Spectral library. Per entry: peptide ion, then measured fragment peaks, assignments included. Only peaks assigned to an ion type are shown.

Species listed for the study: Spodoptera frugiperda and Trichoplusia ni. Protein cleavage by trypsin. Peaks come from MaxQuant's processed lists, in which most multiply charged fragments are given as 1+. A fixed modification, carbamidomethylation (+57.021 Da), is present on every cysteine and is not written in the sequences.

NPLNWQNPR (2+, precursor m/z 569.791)
-----
158.093;37 [y(1)-NH3],
159.092;90 [imm W],
175.119;181 [y(1)],
183.149;275 [PL-CO internal],
184.108;137 [a(2)],
195.076;188 [b(2)-NH3],
211.144;106 [PL internal],
212.103;175 [b(2)],
255.146;178 [y(2)-NH3],
272.172;394 [y(2)],
273.135;44 [NW-CO internal],
301.129;44 [NW internal],
307.176;135 [b(3)-H2O],
308.160;351 [b(3)-NH3],
315.146;42 [WQ internal],
325.187;244 [b(3)],
369.188;124 [y(3)-NH3],
386.215;210 [y(3)],
422.204;52 [b(4)-NH3],
429.188;55 [NWQ internal],
497.249;68 [y(4)-NH3],
514.275;305 [y(4)],
700.352;443 [y(5)],
797.368;173 [y(6)-NH3],
814.395;999 [y(6)],
910.448;47 [y(7)-NH3],
927.479;307 [y(7)],
1024.531;72 [y(8)]
-----
Probability: 99%

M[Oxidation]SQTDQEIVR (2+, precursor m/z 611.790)
-----
158.092;71 [y(1)-NH3],
171.076;166 [b(2)-CH4SO],
175.119;788 [y(1)],
207.080;367 [a(2)],
235.075;338 [b(2)],
257.161;67 [y(2)-NH3],
274.187;397 [y(2)],
299.135;184 [b(3)-CH4SO],
363.133;211 [b(3)],
387.271;376 [y(3)],
516.314;319 [y(4)],
626.362;72 [y(5)-H2O],
627.347;203 [y(5)-NH3],
644.373;790 [y(5)],
759.399;606 [y(6)],
860.447;999 [y(7)],
970.495;244 [y(8)-H2O],
971.481;260 [y(8)-NH3],
988.505;410 [y(8)],
1057.528;194 [y(9)-H2O],
1075.538;359 [y(9)]
-----
Probability: 99%

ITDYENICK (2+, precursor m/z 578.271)
-----
129.102;169 [y(1)-H2O],
130.087;93 [y(1)-NH3],
133.043;88 [imm C(cam)],
136.076;336 [imm Y],
147.113;139 [y(1)],
187.144;737 [a(2)],
189.087;64 [TD-CO internal],
197.129;110 [b(2)-H2O],
199.071;31 [TD-H2O internal],
200.140;84 [NI-CO internal],
215.139;274 [b(2)],
217.082;107 [TD internal],
226.082;50 [EN-H2O internal],
228.134;59 [NI internal],
244.093;146 [EN internal],
251.103;260 [DY-CO internal],
274.122;71 [IC internal],
279.098;177 [DY internal],
289.133;118 [y(2)-H2O],
290.116;91 [y(2)-NH3],
293.113;136 [YE internal],
307.143;999 [y(2)],
330.166;65 [b(3)],
339.166;39 [ENI-H2O internal],
357.176;40 [ENI internal],
362.135;39 [TDY-H2O internal],
380.145;84 [TDY internal],
388.165;39 [NIC internal],
390.129;44 [DYE-H2O internal],
407.156;173 [YEN internal],
408.139;148 [DYE internal],
420.228;231 [y(3)],
509.189;58 [TDYE internal],
517.246;71 [y(4)-NH3],
520.242;36 [YENI internal],
522.184;189 [DYEN internal],
534.270;286 [y(4)],
645.299;91 [y(5)-H2O],
663.314;198 [y(5)],
719.290;42 [b(6)-NH3],
736.314;85 [b(6)],
826.376;291 [y(6)],
941.402;311 [y(7)],
1042.451;300 [y(8)]
-----
Probability: 99%

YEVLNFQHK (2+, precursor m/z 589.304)
-----
110.072;204 [imm H],
120.081;42 [imm F],
129.102;81 [y(1)-H2O],
130.086;43 [y(1)-NH3],
136.076;999 [imm Y],
147.113;76 [y(1)],
185.165;75 [VL-CO internal],
201.123;53 [EV-CO internal],
213.160;36 [VL internal],
228.134;47 [LN internal],
229.117;23 [EV internal],
234.123;20 [NF-CO internal],
262.118;24 [NF internal],
265.118;766 [a(2)],
266.161;170 [y(2)-H2O],
284.172;285 [y(2)],
293.113;751 [b(2)],
327.203;39 [VLN internal],
375.204;35 [LNF internal],
390.177;37 [NFQ internal],
392.182;84 [b(3)],
393.718;26 [y(6)^2],
395.204;62 [y(3)-NH3],
412.230;36 [y(3)],
413.191;22 [FQH internal],
527.233;30 [NFQH internal],
559.298;106 [y(4)],
656.317;62 [y(5)-NH3],
673.341;209 [y(5)],
769.399;37 [y(6)-NH3],
786.425;239 [y(6)],
868.468;33 [y(7)-NH3],
885.494;242 [y(7)],
996.525;31 [y(8)-H2O],
1014.533;49 [y(8)]
-----
Probability: 99%

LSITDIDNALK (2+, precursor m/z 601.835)
-----
129.102;141 [y(1)-H2O],
130.086;106 [y(1)-NH3],
147.113;194 [y(1)],
173.129;762 [a(2)],
183.113;126 [b(2)-H2O],
186.087;51 [NA internal],
187.144;156 [IT-CO internal],
197.128;48 [IT-H2O internal],
201.123;603 [b(2)],
215.139;165 [IT internal],
217.082;72 [TD internal],
229.118;54 [DI internal],
230.077;60 [DN internal],
260.197;141 [y(2)],
284.161;60 [SIT-H2O internal],
296.197;178 [b(3)-H2O],
299.171;54 [NAL internal],
301.113;184 [DNA internal],
302.171;80 [SIT internal],
312.154;49 [ITD-H2O internal],
330.166;65 [ITD internal],
331.234;147 [y(3)],
343.161;47 [IDN internal],
414.198;135 [IDNA internal],
415.256;48 [b(4)],
417.198;47 [SITD internal],
428.249;57 [y(4)-NH3],
445.190;42 [TDID internal],
445.277;298 [y(4)],
543.282;42 [y(5)-NH3],
560.304;262 [y(5)],
673.388;378 [y(6)],
788.414;485 [y(7)],
871.445;31 [y(8)-H2O],
872.441;59 [b(8)],
889.462;999 [y(8)],
1002.546;229 [y(9)],
1071.566;67 [y(10)-H2O],
1089.578;253 [y(10)]
-----
Probability: 99%